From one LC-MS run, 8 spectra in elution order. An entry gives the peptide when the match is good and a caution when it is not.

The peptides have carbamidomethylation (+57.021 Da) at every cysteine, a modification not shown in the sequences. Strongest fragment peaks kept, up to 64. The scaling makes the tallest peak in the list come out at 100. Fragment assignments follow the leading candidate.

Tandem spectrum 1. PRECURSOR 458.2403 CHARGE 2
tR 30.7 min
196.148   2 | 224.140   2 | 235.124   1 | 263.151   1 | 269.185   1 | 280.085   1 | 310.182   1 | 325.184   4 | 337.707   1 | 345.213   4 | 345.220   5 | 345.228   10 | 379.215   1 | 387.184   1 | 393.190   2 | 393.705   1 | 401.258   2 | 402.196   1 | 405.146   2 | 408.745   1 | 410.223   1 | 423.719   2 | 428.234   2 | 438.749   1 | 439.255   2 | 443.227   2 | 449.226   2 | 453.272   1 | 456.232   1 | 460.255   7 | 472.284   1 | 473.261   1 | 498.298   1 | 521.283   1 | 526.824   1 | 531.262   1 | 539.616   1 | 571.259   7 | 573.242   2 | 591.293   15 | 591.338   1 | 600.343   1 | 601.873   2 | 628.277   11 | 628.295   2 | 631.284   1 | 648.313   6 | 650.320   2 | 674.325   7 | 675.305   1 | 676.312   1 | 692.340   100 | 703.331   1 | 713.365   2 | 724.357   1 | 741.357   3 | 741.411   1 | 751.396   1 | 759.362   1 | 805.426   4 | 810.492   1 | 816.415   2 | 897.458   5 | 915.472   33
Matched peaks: nothing assigned
Assignment: none found
Neutral mass: 914.466 Da

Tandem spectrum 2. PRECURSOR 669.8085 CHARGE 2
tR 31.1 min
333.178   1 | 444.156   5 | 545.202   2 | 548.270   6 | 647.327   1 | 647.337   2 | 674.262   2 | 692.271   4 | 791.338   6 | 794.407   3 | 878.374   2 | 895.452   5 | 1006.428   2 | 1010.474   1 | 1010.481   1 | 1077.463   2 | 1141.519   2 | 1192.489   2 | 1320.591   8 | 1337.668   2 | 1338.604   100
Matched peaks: precursor 1338.604, b7 791.338, y5 548.270, b4 444.156, y8 895.452, b6 692.271, y7 794.407, y6 647.337, y10 1141.519, b10 1077.463, b5 545.202, b8 878.374, b11 1192.489, b6-18 674.262, b9 1006.428, y9 1010.481, y3 333.178
Assignment: QS(-18.01)MDTFVSQADK [probable, 85%]
Cleavages seen: 10 of 11; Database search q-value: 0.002; Neutral mass: 1337.602 Da; Residues the ladder does not order: Q1-S2

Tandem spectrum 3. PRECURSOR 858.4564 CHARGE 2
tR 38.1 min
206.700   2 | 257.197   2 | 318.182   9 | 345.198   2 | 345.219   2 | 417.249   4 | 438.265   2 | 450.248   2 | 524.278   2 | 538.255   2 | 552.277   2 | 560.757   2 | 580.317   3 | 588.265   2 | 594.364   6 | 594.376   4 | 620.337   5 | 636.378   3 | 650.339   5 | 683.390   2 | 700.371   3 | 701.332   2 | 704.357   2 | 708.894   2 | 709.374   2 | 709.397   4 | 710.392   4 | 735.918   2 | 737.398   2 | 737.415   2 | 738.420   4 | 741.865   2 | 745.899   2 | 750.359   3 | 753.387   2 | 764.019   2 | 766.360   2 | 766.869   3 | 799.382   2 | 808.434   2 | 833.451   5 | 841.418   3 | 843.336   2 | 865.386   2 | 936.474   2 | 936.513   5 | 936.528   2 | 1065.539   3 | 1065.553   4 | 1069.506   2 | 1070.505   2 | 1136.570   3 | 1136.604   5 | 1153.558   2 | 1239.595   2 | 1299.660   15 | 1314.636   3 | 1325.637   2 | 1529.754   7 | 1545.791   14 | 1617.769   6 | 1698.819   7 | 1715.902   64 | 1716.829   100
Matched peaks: precursor 1715.902, y11 1299.660, y13 1545.791, b3 318.182, y5 594.364, y10 1136.604, y11^2 650.339, y8 936.513, b4 417.249, y6 709.397, y9 1065.553, b5 580.317, y2-18 257.197, y9-18^2 524.278, y3 438.265
Assignment: AVFVYAENIN(+0.98)GVYKK [confident, 98%]
Cleavages seen: 9 of 14; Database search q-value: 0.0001; Neutral mass: 1714.898 Da; Residues the ladder does not order: A1-V2, N8-I9, G11-V12, Y13-K15

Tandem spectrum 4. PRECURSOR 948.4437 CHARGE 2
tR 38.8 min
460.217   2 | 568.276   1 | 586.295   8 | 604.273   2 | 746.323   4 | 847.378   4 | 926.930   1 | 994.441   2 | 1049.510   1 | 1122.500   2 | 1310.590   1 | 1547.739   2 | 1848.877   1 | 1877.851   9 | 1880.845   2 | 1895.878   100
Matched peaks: precursor 1895.878, y6 586.295, y7 746.323, y8 847.378, y10 1122.500, y9 994.441, b6 604.273, b4 460.217, b10 1049.510, b12 1310.590
Assignment: PTNFGSGLQFTCPGNGNK [likely, 75%]; else PTNFGSGIQFTCPGNGNK [unlikely, 15%]
Neutral mass: 1894.873 Da

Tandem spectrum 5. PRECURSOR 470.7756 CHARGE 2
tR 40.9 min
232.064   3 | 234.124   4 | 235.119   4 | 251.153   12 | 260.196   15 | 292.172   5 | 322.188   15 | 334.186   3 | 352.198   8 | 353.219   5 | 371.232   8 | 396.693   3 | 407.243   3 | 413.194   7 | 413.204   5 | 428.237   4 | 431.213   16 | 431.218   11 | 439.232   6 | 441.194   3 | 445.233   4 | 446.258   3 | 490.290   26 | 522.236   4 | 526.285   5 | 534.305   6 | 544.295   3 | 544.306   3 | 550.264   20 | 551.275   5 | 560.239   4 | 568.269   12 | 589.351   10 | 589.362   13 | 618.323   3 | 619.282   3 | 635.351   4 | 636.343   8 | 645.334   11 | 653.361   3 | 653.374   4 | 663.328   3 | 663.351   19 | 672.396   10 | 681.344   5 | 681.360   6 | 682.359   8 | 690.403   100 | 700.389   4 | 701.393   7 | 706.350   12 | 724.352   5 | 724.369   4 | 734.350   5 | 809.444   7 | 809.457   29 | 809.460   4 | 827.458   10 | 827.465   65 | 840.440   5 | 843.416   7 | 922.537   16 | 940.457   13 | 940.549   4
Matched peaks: y6 690.403, y7 827.465, y7-18 809.457, y4 490.290, b6-18 663.351, internal-TVTE 431.213, y2 260.196, b2 251.153, y5 589.351, y6-18 672.396, b3 352.198, y3-18 371.232, b6 681.360, b5-18 534.305, internal-HTVT 439.232, precursor 940.549, a6 653.361, b3-18 334.186
Assignment: IHTVTELK [confident, 99%]
Cleavages seen: 5 of 7; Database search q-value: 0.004; Neutral mass: 939.537 Da; Termini: one end was not made by the enzyme; Residues the ladder does not order: T5-E6, L7-K8

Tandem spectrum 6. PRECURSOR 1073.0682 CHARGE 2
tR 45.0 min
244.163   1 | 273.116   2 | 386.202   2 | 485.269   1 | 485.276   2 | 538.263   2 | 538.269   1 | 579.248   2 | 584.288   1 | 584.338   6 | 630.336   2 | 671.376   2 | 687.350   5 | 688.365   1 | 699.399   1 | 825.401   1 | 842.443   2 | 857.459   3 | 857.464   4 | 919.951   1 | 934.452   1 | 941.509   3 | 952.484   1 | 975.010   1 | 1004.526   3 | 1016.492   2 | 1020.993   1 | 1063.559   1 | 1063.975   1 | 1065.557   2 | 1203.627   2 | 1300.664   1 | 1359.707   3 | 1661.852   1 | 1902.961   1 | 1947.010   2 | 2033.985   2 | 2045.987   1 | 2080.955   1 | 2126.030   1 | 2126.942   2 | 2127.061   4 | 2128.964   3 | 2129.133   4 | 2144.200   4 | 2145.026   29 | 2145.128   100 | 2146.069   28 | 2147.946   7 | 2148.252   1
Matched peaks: b6 584.338, y7 687.350, y9 857.459, b10 941.509, y14 1359.707, y10 1004.526, y12 1203.627, b7 671.376, y6 630.336, b9 842.443, b3 273.116, b4 386.202, precursor-18^2 1063.559, b9-17 825.401, b5 485.269
Assignment: SNAIVVSNGVQAFGIGGGQVNR at M+1 [probable, 90%]
Cleavages seen: 12 of 21; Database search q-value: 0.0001; Neutral mass: 2144.122 Da (M+1 peak); Residues the ladder does not order: S1-A3, Q11-A12, G14-I15, G17-R22

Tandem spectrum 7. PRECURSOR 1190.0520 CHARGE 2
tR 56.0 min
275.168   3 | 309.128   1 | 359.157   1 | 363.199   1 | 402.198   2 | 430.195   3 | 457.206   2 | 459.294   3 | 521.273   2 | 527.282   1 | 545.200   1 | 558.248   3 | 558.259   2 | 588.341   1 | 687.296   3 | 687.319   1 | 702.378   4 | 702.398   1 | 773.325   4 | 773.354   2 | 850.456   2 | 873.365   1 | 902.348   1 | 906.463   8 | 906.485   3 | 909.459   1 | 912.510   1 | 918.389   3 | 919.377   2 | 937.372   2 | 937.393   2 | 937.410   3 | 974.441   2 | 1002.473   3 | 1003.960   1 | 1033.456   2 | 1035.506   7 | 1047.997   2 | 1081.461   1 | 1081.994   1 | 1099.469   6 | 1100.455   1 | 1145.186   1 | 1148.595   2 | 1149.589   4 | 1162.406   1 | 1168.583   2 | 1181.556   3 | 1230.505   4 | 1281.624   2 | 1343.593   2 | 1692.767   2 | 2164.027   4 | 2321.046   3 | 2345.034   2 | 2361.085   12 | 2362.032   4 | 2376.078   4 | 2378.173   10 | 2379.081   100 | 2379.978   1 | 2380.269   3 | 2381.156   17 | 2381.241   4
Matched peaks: y8 906.463, y9 1035.506, b10 1099.469, y6 702.378, b11 1230.505, y10 isotope 1149.589, y2 275.168, b9-18 918.389, b5 430.195, y4 459.294, b6 558.248, b12 1343.593, b9-17 919.377, y10 1148.595, a5 402.198, b8 773.354, y14 1692.767, b4 359.157, y5 588.341, b10-18 1081.461
Assignment: TDAAAQQSYYMIEGFNEALQK at M+1 [probable, 85%]
Cleavages seen: 13 of 20; Neutral mass: 2378.089 Da (M+1 peak); Residues the ladder does not order: T1-A4, G14-F15, A18-L19, Q20-K21

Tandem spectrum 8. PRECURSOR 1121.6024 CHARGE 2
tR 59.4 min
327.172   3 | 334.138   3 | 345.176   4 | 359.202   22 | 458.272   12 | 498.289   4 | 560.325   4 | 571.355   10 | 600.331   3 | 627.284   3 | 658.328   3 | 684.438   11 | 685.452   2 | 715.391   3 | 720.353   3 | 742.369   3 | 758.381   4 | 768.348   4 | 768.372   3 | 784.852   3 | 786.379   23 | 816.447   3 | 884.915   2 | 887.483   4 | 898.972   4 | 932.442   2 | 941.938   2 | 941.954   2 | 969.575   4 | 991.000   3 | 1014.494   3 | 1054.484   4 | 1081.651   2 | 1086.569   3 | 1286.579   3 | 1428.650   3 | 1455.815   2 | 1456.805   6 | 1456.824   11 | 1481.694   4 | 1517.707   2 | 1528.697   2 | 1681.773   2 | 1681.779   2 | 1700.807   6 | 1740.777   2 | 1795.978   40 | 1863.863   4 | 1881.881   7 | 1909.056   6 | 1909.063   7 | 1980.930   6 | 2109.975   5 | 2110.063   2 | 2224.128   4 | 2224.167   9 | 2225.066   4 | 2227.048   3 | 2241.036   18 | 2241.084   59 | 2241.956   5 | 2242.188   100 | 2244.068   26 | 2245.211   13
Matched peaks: precursor 2242.188, y17 1795.978, b8 786.379, y3 359.202, y4 458.272, y13 1456.824, y6 684.438, y5 571.355, y18 1909.056, a8 758.381, y9 969.575, b6 658.328, b3 334.138, b8-18 768.372
Assignment: AFN(+0.98)LPNGAPYNLQ(+0.98)GVIIVPSR [probable, 85%]
Cleavages seen: 9 of 20; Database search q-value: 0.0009; Neutral mass: 2241.190 Da; Residues the ladder does not order: A1-N3, P5-N6, G7-A8, P9-L12, Q13-V15, P19-R21

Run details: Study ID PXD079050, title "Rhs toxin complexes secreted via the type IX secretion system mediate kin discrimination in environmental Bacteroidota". The sample originates from Chryseobacterium nematophagum. Sample details: material: culture supernatant (secreted proteins); time: overnight culture; extract: TCA precipitation. Proteins were proteolysed with trypsin. Spectrometer: timsTOF HT.